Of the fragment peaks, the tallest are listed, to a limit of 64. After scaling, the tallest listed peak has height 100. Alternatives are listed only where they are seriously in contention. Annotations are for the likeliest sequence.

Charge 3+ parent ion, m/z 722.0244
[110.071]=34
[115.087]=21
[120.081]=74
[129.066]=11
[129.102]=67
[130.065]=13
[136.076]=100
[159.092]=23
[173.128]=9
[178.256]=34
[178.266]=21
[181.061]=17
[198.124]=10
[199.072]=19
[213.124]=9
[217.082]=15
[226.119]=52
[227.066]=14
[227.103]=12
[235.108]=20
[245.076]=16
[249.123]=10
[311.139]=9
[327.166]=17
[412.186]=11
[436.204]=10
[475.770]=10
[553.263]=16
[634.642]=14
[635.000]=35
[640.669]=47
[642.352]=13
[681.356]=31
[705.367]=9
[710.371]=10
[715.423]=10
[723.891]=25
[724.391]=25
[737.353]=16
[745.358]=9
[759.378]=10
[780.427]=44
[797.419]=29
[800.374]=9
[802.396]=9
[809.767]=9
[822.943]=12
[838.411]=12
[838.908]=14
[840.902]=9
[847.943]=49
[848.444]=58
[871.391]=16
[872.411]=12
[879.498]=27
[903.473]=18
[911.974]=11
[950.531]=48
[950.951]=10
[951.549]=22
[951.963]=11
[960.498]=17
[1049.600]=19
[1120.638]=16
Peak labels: 120.08 = F immonium; 136.08 = Y immonium; 198.12 = internal PQ-CO; 217.08 = a2; 226.12 = internal PQ; 227.07 = b2-H2O; 235.11 = internal YA; 245.08 = b2; 249.12 = internal TF; 311.14 = internal FY; 327.17 = internal PQT; 412.19 = internal TFY; 475.77 = y9++; 553.26 = y5; 640.67 = y17+++; 642.35 = y12++; 681.36 = y6; 723.89 = y13++; 724.39 = y13++ iso1; 780.43 = y7; 797.42 = y14++; 847.94 = y15++; 848.44 = y15++ iso1; 879.50 = y8; 911.97 = y16++; 950.53 = y9; 960.50 = y17++; 1049.60 = y10; 1120.64 = y11
Sequences that fit: {"EDPQTFYYAVAVVKKDSGF": 0.99}
PTMs: none; Chemical formula: C101H146N22O31; Mass error: -0.5 ppm; Intensity explained: 59%; Bond coverage: 13 of 18; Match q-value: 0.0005; Source protein: Serotransferrin (TF, P02787)

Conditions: The sample was taken from Homo sapiens. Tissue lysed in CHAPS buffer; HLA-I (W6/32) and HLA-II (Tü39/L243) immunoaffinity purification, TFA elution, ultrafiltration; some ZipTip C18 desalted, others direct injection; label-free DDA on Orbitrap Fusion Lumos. Sample details: material: brain tumor tissue; clinical group: medulloblastoma; extract: HLA class II immunoprecipitation (Tü39 and L243). No protease step here; the peptides were measured undigested. Instrument: Orbitrap Fusion Lumos (fragmentation by HCD).